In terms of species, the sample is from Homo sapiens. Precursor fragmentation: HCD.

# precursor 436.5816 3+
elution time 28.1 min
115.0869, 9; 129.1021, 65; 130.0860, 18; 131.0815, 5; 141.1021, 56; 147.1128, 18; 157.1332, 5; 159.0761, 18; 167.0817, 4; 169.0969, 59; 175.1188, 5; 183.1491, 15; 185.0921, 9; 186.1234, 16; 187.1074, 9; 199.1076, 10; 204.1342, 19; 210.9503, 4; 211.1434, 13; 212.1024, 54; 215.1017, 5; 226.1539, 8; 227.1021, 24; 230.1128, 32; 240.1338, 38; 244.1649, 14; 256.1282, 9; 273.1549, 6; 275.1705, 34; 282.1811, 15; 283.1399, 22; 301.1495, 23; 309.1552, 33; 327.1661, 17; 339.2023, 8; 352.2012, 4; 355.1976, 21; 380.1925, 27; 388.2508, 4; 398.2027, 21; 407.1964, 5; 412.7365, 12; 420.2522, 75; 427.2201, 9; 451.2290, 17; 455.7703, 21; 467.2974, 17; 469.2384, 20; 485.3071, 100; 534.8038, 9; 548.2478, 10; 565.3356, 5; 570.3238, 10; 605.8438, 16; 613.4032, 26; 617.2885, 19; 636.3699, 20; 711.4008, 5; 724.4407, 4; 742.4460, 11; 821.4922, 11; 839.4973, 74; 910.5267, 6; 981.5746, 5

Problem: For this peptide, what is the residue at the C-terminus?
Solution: K = lysine.

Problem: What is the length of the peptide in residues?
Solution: Residue count: 14.

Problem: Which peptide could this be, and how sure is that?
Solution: PAASAAPEKPLAGK
Confidence: 99%

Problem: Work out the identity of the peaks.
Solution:
m/z 147.1128: y1
m/z 204.1342: y2
m/z 275.1705: y3
m/z 388.2508: y4
m/z 485.3071: y5
m/z 613.4032: y6
m/z 742.4460: y7
m/z 839.4973: y8
m/z 420.2522: y8++
m/z 910.5267: y9
m/z 455.7703: y9++
m/z 981.5746: y10
m/z 534.8038: y11++
m/z 570.3238: y12++
m/z 605.8438: y13++
m/z 169.0969: b2
m/z 240.1338: b3
m/z 327.1661: b4
m/z 398.2027: b5
m/z 469.2384: b6
m/z 129.1021: y1-H2O
m/z 130.0860: y1-NH3
m/z 186.1234: y2-H2O
m/z 187.1074: y2-NH3
m/z 724.4407: y7-H2O
m/z 821.4922: y8-H2O
m/z 309.1552: b4-H2O
m/z 380.1925: b5-H2O
m/z 451.2290: b6-H2O
m/z 141.1021: a2
m/z 131.0815: int. AS-CO
m/z 159.0761: int. AS
m/z 183.1491: int. PL-CO
m/z 199.1076: int. PE-CO
m/z 211.1434: int. PL
m/z 212.1024: int. AAS-H2O
m/z 226.1539: int. KP
m/z 227.1021: int. PE
m/z 230.1128: int. AAS
m/z 282.1811: int. PLA
m/z 301.1495: int. AASA
m/z 339.2023: int. PLAG
m/z 355.1976: int. PEK
m/z 565.3356: int. PEKPL
m/z 636.3699: int. PEKPLA